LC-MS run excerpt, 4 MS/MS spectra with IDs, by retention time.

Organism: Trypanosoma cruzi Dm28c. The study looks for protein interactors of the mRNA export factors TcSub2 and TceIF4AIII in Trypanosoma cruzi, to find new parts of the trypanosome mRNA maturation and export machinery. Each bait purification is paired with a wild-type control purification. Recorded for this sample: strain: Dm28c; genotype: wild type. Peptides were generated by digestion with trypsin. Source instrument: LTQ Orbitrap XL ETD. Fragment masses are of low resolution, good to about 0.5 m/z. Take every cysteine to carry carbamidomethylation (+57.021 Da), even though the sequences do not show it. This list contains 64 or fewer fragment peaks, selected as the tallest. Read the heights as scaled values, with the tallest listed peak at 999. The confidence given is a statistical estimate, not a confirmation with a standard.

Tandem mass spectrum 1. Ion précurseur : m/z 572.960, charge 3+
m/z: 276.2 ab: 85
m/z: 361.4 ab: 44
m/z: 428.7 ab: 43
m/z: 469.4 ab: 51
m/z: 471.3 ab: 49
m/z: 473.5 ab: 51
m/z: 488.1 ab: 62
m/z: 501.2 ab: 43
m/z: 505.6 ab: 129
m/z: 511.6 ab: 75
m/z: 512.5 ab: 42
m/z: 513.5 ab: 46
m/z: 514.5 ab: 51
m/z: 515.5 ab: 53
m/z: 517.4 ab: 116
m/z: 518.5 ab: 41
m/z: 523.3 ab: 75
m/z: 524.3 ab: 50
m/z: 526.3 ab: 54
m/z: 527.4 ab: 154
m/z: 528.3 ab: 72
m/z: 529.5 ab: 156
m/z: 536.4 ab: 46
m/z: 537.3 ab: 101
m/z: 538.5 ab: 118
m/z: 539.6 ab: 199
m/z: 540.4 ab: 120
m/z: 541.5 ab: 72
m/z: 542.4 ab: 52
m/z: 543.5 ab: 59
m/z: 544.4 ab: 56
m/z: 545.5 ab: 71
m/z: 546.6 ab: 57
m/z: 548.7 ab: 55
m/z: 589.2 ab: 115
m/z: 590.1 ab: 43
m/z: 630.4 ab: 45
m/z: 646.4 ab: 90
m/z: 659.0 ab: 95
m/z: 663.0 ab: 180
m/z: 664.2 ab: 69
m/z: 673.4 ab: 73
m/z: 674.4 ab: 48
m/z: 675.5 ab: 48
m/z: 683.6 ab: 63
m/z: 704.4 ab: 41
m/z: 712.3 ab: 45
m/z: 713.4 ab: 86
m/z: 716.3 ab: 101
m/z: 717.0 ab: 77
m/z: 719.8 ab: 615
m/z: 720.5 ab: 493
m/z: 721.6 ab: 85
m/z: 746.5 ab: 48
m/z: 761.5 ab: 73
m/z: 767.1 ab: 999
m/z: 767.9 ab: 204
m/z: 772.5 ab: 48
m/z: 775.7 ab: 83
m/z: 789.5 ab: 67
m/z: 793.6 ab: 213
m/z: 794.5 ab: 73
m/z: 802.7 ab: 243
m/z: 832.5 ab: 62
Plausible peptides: {"LATDNEKLADELEQK": "confident, 99%"}
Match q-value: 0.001
Peak labels:
m/z: 276.2 ab: 85 id: ?
m/z: 361.4 ab: 44 id: ?
m/z: 428.7 ab: 43 id: ?
m/z: 469.4 ab: 51 id: ?
m/z: 471.3 ab: 49 id: ?
m/z: 473.5 ab: 51 id: ?
m/z: 488.1 ab: 62 id: ?
m/z: 501.2 ab: 43 id: ?
m/z: 505.6 ab: 129 id: ?
m/z: 511.6 ab: 75 id: ?
m/z: 512.5 ab: 42 id: ?
m/z: 513.5 ab: 46 id: ?
m/z: 514.5 ab: 51 id: ?
m/z: 515.5 ab: 53 id: ?
m/z: 517.4 ab: 116 id: y4
m/z: 518.5 ab: 41 id: y4 isotope
m/z: 523.3 ab: 75 id: ?
m/z: 524.3 ab: 50 id: ?
m/z: 526.3 ab: 54 id: ?
m/z: 527.4 ab: 154 id: b10-H2O(2+)
m/z: 528.3 ab: 72 id: ?
m/z: 529.5 ab: 156 id: ?
m/z: 536.4 ab: 46 id: ?
m/z: 537.3 ab: 101 id: y9(2+)
m/z: 538.5 ab: 118 id: ?
m/z: 539.6 ab: 199 id: ?
m/z: 540.4 ab: 120 id: ?
m/z: 541.5 ab: 72 id: ?
m/z: 542.4 ab: 52 id: ?
m/z: 543.5 ab: 59 id: ?
m/z: 544.4 ab: 56 id: ?
m/z: 545.5 ab: 71 id: ?
m/z: 546.6 ab: 57 id: ?
m/z: 548.7 ab: 55 id: ?
m/z: 589.2 ab: 115 id: ?
m/z: 590.1 ab: 43 id: ?
m/z: 630.4 ab: 45 id: ?
m/z: 646.4 ab: 90 id: y5
m/z: 659.0 ab: 95 id: y11(2+)
m/z: 663.0 ab: 180 id: ?
m/z: 664.2 ab: 69 id: ?
m/z: 673.4 ab: 73 id: ?
m/z: 674.4 ab: 48 id: ?
m/z: 675.5 ab: 48 id: ?
m/z: 683.6 ab: 63 id: ?
m/z: 704.4 ab: 41 id: ?
m/z: 712.3 ab: 45 id: ?
m/z: 713.4 ab: 86 id: ?
m/z: 716.3 ab: 101 id: y12(2+)
m/z: 717.0 ab: 77 id: ?
m/z: 719.8 ab: 615 id: ?
m/z: 720.5 ab: 493 id: ?
m/z: 721.6 ab: 85 id: ?
m/z: 746.5 ab: 48 id: ?
m/z: 761.5 ab: 73 id: y6
m/z: 767.1 ab: 999 id: y13(2+)
m/z: 767.9 ab: 204 id: ?
m/z: 772.5 ab: 48 id: b7
m/z: 775.7 ab: 83 id: ?
m/z: 789.5 ab: 67 id: ?
m/z: 793.6 ab: 213 id: y14-H2O(2+)
m/z: 794.5 ab: 73 id: ?
m/z: 802.7 ab: 243 id: y14(2+)
m/z: 832.5 ab: 62 id: y7

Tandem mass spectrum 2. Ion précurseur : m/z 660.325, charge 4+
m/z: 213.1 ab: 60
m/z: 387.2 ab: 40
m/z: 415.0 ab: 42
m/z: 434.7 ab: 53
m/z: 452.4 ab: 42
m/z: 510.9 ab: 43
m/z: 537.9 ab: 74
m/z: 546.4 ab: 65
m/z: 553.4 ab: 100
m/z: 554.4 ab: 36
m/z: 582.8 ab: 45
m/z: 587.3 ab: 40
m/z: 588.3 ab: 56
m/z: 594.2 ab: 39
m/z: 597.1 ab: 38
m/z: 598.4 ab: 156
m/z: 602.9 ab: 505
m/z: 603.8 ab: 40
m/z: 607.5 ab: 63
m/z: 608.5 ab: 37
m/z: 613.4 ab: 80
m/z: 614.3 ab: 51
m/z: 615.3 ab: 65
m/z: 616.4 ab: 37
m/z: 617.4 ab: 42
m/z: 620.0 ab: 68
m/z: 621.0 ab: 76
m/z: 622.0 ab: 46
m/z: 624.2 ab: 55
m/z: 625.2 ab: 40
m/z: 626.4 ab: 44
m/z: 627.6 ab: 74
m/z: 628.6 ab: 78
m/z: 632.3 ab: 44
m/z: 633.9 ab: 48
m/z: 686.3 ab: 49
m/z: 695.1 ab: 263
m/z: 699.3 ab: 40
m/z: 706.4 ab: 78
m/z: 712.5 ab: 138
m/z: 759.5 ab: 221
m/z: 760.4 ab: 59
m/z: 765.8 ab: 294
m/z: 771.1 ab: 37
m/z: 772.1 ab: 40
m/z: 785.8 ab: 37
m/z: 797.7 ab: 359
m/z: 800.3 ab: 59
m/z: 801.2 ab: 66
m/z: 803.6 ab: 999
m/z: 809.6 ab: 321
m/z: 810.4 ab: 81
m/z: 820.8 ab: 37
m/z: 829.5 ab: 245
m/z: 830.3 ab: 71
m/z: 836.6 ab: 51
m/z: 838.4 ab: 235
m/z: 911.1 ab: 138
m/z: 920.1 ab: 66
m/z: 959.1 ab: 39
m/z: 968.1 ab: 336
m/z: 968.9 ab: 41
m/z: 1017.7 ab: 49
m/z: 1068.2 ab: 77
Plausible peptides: {"IVLCTVNYGTESPVSDAEDEKRR": "confident, 99%"}
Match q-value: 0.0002; Taxon: Trypanosoma cruzi
Peak labels:
m/z: 213.1 ab: 60 id: b2
m/z: 387.2 ab: 40 id: ?
m/z: 415.0 ab: 42 id: ?
m/z: 434.7 ab: 53 id: ?
m/z: 452.4 ab: 42 id: ?
m/z: 510.9 ab: 43 id: ?
m/z: 537.9 ab: 74 id: ?
m/z: 546.4 ab: 65 id: ?
m/z: 553.4 ab: 100 id: y9(2+) or y15-H2O(3+)
m/z: 554.4 ab: 36 id: ?
m/z: 582.8 ab: 45 id: ?
m/z: 587.3 ab: 40 id: b5
m/z: 588.3 ab: 56 id: y4
m/z: 594.2 ab: 39 id: ?
m/z: 597.1 ab: 38 id: ?
m/z: 598.4 ab: 156 id: ?
m/z: 602.9 ab: 505 id: y10(2+)
m/z: 603.8 ab: 40 id: ?
m/z: 607.5 ab: 63 id: ?
m/z: 608.5 ab: 37 id: ?
m/z: 613.4 ab: 80 id: ?
m/z: 614.3 ab: 51 id: ?
m/z: 615.3 ab: 65 id: ?
m/z: 616.4 ab: 37 id: ?
m/z: 617.4 ab: 42 id: ?
m/z: 620.0 ab: 68 id: ?
m/z: 621.0 ab: 76 id: ?
m/z: 622.0 ab: 46 id: ?
m/z: 624.2 ab: 55 id: ?
m/z: 625.2 ab: 40 id: ?
m/z: 626.4 ab: 44 id: ?
m/z: 627.6 ab: 74 id: ?
m/z: 628.6 ab: 78 id: ?
m/z: 632.3 ab: 44 id: ?
m/z: 633.9 ab: 48 id: ?
m/z: 686.3 ab: 49 id: ?
m/z: 695.1 ab: 263 id: y12(2+)
m/z: 699.3 ab: 40 id: ?
m/z: 706.4 ab: 78 id: ?
m/z: 712.5 ab: 138 id: y19-H2O(3+)
m/z: 759.5 ab: 221 id: y13(2+)
m/z: 760.4 ab: 59 id: ?
m/z: 765.8 ab: 294 id: y20-H2O(3+)
m/z: 771.1 ab: 37 id: ?
m/z: 772.1 ab: 40 id: ?
m/z: 785.8 ab: 37 id: ?
m/z: 797.7 ab: 359 id: ?
m/z: 800.3 ab: 59 id: ?
m/z: 801.2 ab: 66 id: ?
m/z: 803.6 ab: 999 id: y21-H2O(3+)
m/z: 809.6 ab: 321 id: y21(3+) or y14(2+)
m/z: 810.4 ab: 81 id: ?
m/z: 820.8 ab: 37 id: ?
m/z: 829.5 ab: 245 id: y15-H2O(2+)
m/z: 830.3 ab: 71 id: ?
m/z: 836.6 ab: 51 id: ?
m/z: 838.4 ab: 235 id: y15(2+)
m/z: 911.1 ab: 138 id: y16-H2O(2+)
m/z: 920.1 ab: 66 id: y16(2+)
m/z: 959.1 ab: 39 id: ?
m/z: 968.1 ab: 336 id: y17-H2O(2+) or b18(2+)
m/z: 968.9 ab: 41 id: ?
m/z: 1017.7 ab: 49 id: ?
m/z: 1068.2 ab: 77 id: ?

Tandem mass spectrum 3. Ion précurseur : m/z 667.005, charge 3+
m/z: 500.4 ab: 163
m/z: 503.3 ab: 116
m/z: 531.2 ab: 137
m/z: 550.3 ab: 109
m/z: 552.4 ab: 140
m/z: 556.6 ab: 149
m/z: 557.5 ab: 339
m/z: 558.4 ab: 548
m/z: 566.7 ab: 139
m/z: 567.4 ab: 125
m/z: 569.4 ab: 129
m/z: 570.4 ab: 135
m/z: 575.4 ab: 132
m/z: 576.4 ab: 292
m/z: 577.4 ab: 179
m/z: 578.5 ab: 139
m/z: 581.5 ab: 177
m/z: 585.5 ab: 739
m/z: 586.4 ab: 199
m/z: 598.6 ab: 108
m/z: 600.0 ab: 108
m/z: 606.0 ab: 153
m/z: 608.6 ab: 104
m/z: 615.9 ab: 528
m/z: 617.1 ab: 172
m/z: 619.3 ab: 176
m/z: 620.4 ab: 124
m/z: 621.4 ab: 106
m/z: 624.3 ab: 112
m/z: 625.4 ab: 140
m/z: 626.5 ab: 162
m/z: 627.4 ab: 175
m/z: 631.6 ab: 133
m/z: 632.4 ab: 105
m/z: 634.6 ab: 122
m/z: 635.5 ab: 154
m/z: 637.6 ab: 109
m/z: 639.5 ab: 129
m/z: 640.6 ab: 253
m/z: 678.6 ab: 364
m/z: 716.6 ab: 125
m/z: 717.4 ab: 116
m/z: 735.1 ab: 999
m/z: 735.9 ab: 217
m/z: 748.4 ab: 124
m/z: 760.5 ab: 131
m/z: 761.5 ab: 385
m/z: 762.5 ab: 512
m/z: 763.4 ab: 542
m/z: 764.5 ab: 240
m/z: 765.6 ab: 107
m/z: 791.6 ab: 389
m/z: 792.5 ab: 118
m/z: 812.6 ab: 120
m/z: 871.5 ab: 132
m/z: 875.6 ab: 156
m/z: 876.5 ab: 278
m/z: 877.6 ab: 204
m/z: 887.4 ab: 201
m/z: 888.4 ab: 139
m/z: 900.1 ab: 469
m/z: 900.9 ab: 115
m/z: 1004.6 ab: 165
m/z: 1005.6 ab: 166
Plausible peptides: {"AEGCIIGEPTGM[Oxidation]TVVIAHK": "probable, 90%"}
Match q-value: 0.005; Taxon: Trypanosoma cruzi
Peak labels:
m/z: 500.4 ab: 163 id: ?
m/z: 503.3 ab: 116 id: ?
m/z: 531.2 ab: 137 id: b5
m/z: 550.3 ab: 109 id: ?
m/z: 552.4 ab: 140 id: ?
m/z: 556.6 ab: 149 id: ?
m/z: 557.5 ab: 339 id: ?
m/z: 558.4 ab: 548 id: ?
m/z: 566.7 ab: 139 id: ?
m/z: 567.4 ab: 125 id: y5
m/z: 569.4 ab: 129 id: ?
m/z: 570.4 ab: 135 id: ?
m/z: 575.4 ab: 132 id: ?
m/z: 576.4 ab: 292 id: ?
m/z: 577.4 ab: 179 id: ?
m/z: 578.5 ab: 139 id: ?
m/z: 581.5 ab: 177 id: ?
m/z: 585.5 ab: 739 id: y11(2+)
m/z: 586.4 ab: 199 id: ?
m/z: 598.6 ab: 108 id: ?
m/z: 600.0 ab: 108 id: ?
m/z: 606.0 ab: 153 id: ?
m/z: 608.6 ab: 104 id: ?
m/z: 615.9 ab: 528 id: ?
m/z: 617.1 ab: 172 id: ?
m/z: 619.3 ab: 176 id: ?
m/z: 620.4 ab: 124 id: ?
m/z: 621.4 ab: 106 id: ?
m/z: 624.3 ab: 112 id: ?
m/z: 625.4 ab: 140 id: ?
m/z: 626.5 ab: 162 id: ?
m/z: 627.4 ab: 175 id: ?
m/z: 631.6 ab: 133 id: ?
m/z: 632.4 ab: 105 id: ?
m/z: 634.6 ab: 122 id: ?
m/z: 635.5 ab: 154 id: ?
m/z: 637.6 ab: 109 id: ?
m/z: 639.5 ab: 129 id: ?
m/z: 640.6 ab: 253 id: ?
m/z: 678.6 ab: 364 id: y13(2+)
m/z: 716.6 ab: 125 id: ?
m/z: 717.4 ab: 116 id: ?
m/z: 735.1 ab: 999 id: y14(2+)
m/z: 735.9 ab: 217 id: ?
m/z: 748.4 ab: 124 id: ?
m/z: 760.5 ab: 131 id: ?
m/z: 761.5 ab: 385 id: ?
m/z: 762.5 ab: 512 id: ?
m/z: 763.4 ab: 542 id: ?
m/z: 764.5 ab: 240 id: ?
m/z: 765.6 ab: 107 id: ?
m/z: 791.6 ab: 389 id: y15(2+)
m/z: 792.5 ab: 118 id: ?
m/z: 812.6 ab: 120 id: ?
m/z: 871.5 ab: 132 id: y16(2+)
m/z: 875.6 ab: 156 id: ?
m/z: 876.5 ab: 278 id: ?
m/z: 877.6 ab: 204 id: ?
m/z: 887.4 ab: 201 id: ?
m/z: 888.4 ab: 139 id: ?
m/z: 900.1 ab: 469 id: y17(2+)
m/z: 900.9 ab: 115 id: ?
m/z: 1004.6 ab: 165 id: ?
m/z: 1005.6 ab: 166 id: ?

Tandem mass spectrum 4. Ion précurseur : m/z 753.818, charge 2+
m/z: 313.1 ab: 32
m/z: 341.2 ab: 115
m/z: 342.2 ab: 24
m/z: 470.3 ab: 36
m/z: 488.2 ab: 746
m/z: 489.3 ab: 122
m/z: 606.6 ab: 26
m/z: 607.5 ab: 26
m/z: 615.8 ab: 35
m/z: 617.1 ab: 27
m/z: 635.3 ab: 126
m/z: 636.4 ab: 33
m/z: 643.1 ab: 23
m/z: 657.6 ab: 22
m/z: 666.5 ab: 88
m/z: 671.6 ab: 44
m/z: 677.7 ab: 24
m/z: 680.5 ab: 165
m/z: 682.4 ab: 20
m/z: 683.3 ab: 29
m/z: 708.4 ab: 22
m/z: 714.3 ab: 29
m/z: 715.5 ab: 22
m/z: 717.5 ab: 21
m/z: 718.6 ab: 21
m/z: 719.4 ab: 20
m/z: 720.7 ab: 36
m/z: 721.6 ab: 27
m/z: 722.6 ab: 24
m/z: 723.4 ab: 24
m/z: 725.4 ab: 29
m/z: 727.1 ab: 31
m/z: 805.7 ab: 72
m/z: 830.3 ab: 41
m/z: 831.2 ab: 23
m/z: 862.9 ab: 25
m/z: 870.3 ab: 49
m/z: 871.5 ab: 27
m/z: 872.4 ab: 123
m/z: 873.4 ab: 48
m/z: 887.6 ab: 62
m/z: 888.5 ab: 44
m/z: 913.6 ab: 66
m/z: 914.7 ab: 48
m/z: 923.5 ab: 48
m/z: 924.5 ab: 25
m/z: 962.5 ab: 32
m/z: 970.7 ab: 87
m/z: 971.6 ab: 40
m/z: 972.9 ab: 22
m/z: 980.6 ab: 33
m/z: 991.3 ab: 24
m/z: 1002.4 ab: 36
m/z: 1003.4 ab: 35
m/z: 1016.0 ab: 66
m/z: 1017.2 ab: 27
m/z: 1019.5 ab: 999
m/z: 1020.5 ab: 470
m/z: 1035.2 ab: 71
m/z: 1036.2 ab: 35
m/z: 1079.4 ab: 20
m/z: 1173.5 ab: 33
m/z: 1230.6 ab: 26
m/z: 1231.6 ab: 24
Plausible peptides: {"FGGHPDNFFPGGEE": "probable, 90%"}
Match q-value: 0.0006
Peak labels:
m/z: 313.1 ab: 32 id: ?
m/z: 341.2 ab: 115 id: ?
m/z: 342.2 ab: 24 id: ?
m/z: 470.3 ab: 36 id: y5-H2O
m/z: 488.2 ab: 746 id: y5
m/z: 489.3 ab: 122 id: y5 isotope
m/z: 606.6 ab: 26 id: ?
m/z: 607.5 ab: 26 id: ?
m/z: 615.8 ab: 35 id: ?
m/z: 617.1 ab: 27 id: ?
m/z: 635.3 ab: 126 id: y6
m/z: 636.4 ab: 33 id: y6 isotope
m/z: 643.1 ab: 23 id: ?
m/z: 657.6 ab: 22 id: ?
m/z: 666.5 ab: 88 id: ?
m/z: 671.6 ab: 44 id: ?
m/z: 677.7 ab: 24 id: ?
m/z: 680.5 ab: 165 id: y13(2+) or b13(2+)
m/z: 682.4 ab: 20 id: ?
m/z: 683.3 ab: 29 id: ?
m/z: 708.4 ab: 22 id: b7-NH3
m/z: 714.3 ab: 29 id: ?
m/z: 715.5 ab: 22 id: ?
m/z: 717.5 ab: 21 id: ?
m/z: 718.6 ab: 21 id: ?
m/z: 719.4 ab: 20 id: ?
m/z: 720.7 ab: 36 id: ?
m/z: 721.6 ab: 27 id: ?
m/z: 722.6 ab: 24 id: ?
m/z: 723.4 ab: 24 id: ?
m/z: 725.4 ab: 29 id: b7
m/z: 727.1 ab: 31 id: ?
m/z: 805.7 ab: 72 id: ?
m/z: 830.3 ab: 41 id: ?
m/z: 831.2 ab: 23 id: ?
m/z: 862.9 ab: 25 id: ?
m/z: 870.3 ab: 49 id: ?
m/z: 871.5 ab: 27 id: ?
m/z: 872.4 ab: 123 id: b8
m/z: 873.4 ab: 48 id: b8 isotope
m/z: 887.6 ab: 62 id: ?
m/z: 888.5 ab: 44 id: ?
m/z: 913.6 ab: 66 id: ?
m/z: 914.7 ab: 48 id: ?
m/z: 923.5 ab: 48 id: ?
m/z: 924.5 ab: 25 id: ?
m/z: 962.5 ab: 32 id: ?
m/z: 970.7 ab: 87 id: ?
m/z: 971.6 ab: 40 id: ?
m/z: 972.9 ab: 22 id: ?
m/z: 980.6 ab: 33 id: ?
m/z: 991.3 ab: 24 id: ?
m/z: 1002.4 ab: 36 id: b9-NH3
m/z: 1003.4 ab: 35 id: ?
m/z: 1016.0 ab: 66 id: ?
m/z: 1017.2 ab: 27 id: ?
m/z: 1019.5 ab: 999 id: b9
m/z: 1020.5 ab: 470 id: b9 isotope
m/z: 1035.2 ab: 71 id: ?
m/z: 1036.2 ab: 35 id: ?
m/z: 1079.4 ab: 20 id: ?
m/z: 1173.5 ab: 33 id: b11
m/z: 1230.6 ab: 26 id: b12
m/z: 1231.6 ab: 24 id: b12 isotope